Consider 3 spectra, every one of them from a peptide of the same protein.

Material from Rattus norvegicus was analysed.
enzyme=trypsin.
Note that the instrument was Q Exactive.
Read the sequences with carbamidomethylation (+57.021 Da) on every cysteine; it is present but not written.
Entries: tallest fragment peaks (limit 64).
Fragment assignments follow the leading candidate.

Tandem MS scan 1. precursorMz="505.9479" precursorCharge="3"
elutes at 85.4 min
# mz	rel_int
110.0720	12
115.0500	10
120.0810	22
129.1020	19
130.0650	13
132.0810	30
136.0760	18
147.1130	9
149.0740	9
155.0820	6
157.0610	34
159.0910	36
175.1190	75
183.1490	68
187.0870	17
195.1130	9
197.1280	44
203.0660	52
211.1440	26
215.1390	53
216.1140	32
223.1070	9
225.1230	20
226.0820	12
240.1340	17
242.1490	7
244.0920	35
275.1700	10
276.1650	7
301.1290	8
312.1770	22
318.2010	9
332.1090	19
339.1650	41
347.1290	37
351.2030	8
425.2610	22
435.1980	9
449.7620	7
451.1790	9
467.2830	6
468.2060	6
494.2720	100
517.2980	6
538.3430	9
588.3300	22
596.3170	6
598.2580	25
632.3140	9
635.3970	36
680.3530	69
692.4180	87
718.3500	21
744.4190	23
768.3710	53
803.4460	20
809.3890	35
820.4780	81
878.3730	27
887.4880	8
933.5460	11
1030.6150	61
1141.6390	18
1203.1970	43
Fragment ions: 175.1190 y1, 312.1770 y2, 425.2610 y3, 538.3430 y4, 635.3970 y5, 318.2010 y5^2, 692.4180 y6, 820.4780 y7, 467.2830 y8^2, 1030.6150 y9, 803.4460 y7-17, 1141.6390 y10-18, 225.1230 b2-18, 339.1650 b3-18, 468.2060 b4-18, 215.1390 a2, 110.0720 imm. H
Peptide call: ELNEPIQGPLLHR
Confidence in the match: 0.99
Likely also present: SDEWFATR/2 at m/z 506.23, with 203.0660 b2, 276.1650 y2, 332.1090 b3, 494.2720 y4, 680.3530 y5, 809.3890 y6

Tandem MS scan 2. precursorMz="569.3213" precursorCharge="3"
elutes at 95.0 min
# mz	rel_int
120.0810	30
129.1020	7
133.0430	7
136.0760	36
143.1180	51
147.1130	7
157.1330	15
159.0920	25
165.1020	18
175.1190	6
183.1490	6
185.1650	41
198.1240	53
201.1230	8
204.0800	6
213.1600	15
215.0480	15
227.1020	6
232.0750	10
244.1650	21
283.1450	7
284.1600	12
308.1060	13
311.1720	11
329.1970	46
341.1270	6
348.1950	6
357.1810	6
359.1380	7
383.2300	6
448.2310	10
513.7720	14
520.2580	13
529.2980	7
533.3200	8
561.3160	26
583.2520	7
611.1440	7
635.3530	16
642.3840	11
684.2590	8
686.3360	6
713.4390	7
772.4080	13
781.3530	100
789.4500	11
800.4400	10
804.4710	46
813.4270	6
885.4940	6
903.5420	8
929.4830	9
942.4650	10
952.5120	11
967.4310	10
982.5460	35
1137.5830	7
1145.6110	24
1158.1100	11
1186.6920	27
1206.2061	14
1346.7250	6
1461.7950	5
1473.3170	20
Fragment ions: 147.1130 y1, 244.1650 y2, 804.4710 y7, 903.5420 y8, 1186.6920 y11, 1346.7250 y12, 213.1600 b2, 520.2580 b4, 129.1020 y1-18, 686.3360 b6-18, 185.1650 a2, 284.1600 int. PSV, 311.1720 int. PVN, 383.2300 int. PSVV, 448.2310 int. PVNH, 561.3160 int. PVNHL, 120.0810 imm. F, 133.0430 imm. C(cam)
Peptide call: IVFCPSVVPVNHLPK
Confidence in the match: 0.99

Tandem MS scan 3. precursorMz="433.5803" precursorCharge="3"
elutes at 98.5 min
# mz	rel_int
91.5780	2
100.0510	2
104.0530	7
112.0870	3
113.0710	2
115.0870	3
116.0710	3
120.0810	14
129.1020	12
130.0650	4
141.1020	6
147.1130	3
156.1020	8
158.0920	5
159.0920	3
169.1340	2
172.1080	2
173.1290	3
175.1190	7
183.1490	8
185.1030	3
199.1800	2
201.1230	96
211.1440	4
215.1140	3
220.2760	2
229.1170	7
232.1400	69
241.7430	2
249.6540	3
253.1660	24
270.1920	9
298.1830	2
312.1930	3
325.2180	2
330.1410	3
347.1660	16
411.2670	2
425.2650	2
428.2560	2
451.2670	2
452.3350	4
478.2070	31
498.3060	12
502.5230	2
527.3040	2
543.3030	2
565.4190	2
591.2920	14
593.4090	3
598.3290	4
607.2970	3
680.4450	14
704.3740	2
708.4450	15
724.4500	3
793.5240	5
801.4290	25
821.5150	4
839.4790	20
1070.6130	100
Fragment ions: 175.1190 y1, 232.1400 y2, 347.1660 y3, 478.2070 y4, 591.2920 y5, 704.3740 y6, 801.4290 y7, 1070.6130 y9, 229.1170 b2, 498.3060 b4, 249.6540 b4^2, 298.1830 b5^2, 708.4450 b6, 821.5150 b7, 411.2670 b7^2, 158.0920 y1-17, 215.1140 y2-17, 330.1410 y3-17, 527.3040 y9-17^2, 201.1230 a2, 680.4450 a6, 793.5240 a7, 183.1490 int. PI-28, 211.1440 int. PI, 270.1920 int. LR, 104.0530 imm. M, 112.0870 imm. R-17
Peptide call: DILRPILMDGR
Confidence in the match: 0.99

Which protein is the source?
von Willebrand factor A domain-containing protein 5A (Vwa5al1, D4A1U8).

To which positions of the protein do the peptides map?
ELNEPIQGPLLHR (711-723), DILRPILMDGR (724-734), IVFCPSVVPVNHLPK (745-759).

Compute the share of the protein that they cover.
Of 915 residues, they cover 39 (4%).